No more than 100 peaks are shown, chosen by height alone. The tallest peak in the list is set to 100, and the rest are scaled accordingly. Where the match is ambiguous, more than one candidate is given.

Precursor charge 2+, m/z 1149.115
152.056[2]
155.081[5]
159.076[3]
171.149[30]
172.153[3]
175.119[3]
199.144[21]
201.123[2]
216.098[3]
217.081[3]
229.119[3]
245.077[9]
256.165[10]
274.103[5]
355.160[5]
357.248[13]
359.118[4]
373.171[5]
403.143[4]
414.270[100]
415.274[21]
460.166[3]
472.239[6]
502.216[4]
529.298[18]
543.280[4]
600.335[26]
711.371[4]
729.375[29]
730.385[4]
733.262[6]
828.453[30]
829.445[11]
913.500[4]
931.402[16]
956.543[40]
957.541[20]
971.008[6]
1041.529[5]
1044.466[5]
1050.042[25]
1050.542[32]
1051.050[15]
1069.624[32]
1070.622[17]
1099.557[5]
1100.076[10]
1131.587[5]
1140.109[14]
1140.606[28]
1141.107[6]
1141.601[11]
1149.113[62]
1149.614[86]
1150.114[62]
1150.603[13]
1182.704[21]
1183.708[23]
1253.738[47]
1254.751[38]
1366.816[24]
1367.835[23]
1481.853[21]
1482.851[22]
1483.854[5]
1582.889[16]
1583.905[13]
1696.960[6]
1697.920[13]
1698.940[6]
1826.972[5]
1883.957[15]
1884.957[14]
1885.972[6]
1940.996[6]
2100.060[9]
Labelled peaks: 357.248 = y3; 414.270 = y4; 529.298 = y5; 600.335 = y6; 729.375 = y7; 828.453 = y8; 956.543 = y9; 1069.624 = y10; 1182.704 = y11; 1253.738 = y12; 1366.816 = y13; 1481.853 = y14; 1582.889 = y15; 1696.960 = y16; 913.500 = y17++; 1050.042 = y20++; 199.144 = b2; 256.165 = b3; 472.239 = b5; 931.402 = b9; 1044.466 = b10; 1697.920 = b16; 1883.957 = b18; 1940.996 = b19; 971.008 = b19++; 711.371 = y7-H2O; 1041.529 = y20-NH3++; 171.149 = a2; 1140.109 = precursor-H2O++; 1140.606 = precursor-NH3++; 1149.113 = precursor++; 155.081 = int. GP; 159.076 = int. GT; 201.123 = int. DI-CO; 216.098 = int. NT; 217.081 = int. TD; 229.119 = int. DI; 245.077 = int. DE; 274.103 = int. GTD; 359.118 = int. DEN; 373.171 = int. VGTD; 403.143 = int. GTDE; 460.166 = int. TDEN; 172.153 = a2 13C; 415.274 = y4 13C; 730.385 = y7 13C; 957.541 = y9 13C; 1050.542 = y20++ 13C; 1051.050 = y20++ 13C2; 1070.622 = y10 13C; 1141.107 = precursor-NH3++ 13C; 1141.601 = precursor-NH3++ 13C2; 1149.614 = precursor++ 13C; 1150.114 = precursor++ 13C2; 1183.708 = y11 13C; 1254.751 = y12 13C; 1482.851 = y14 13C; 1483.854 = y14 13C2; 1583.905 = y15 13C; 1884.957 = b18 13C; 1885.972 = b18 13C2
Candidate peptides:
  VVGTDENTDIALLKVEADGPLK	0.99
Modified residues: none | Chemical formula: C100H169N25O36 | Calculated monoisotopic mass: 2296.2162 Da | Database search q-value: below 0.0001 | Source protein: Probable periplasmic serine endoprotease DegP-like (SPO1333, Q5LTS9) | Location: 135-156 | Residues whose order the peaks leave open: T4-D5, P20-K22

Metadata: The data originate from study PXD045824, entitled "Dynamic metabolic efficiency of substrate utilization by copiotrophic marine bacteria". The study covers Alteromonas macleodii and Ruegeria pomeroyi DSS-3. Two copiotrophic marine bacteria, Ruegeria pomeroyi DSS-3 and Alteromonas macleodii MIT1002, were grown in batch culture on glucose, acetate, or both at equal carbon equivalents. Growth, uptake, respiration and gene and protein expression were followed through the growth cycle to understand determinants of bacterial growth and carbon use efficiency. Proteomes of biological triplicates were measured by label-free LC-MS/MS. Protein extracts, tryptic digest; trap and C18 Reprosil-Gold nanoLC column, 190 min formic acid/acetonitrile gradient; Orbitrap Fusion, orbitrap MS1 at 240000 resolution, data-dependent ion-trap MS/MS, label-free. Conditions of this sample: strain: DSS-3; material: cells; medium: acetate. Proteolysis: trypsin. Data were collected on Orbitrap Fusion.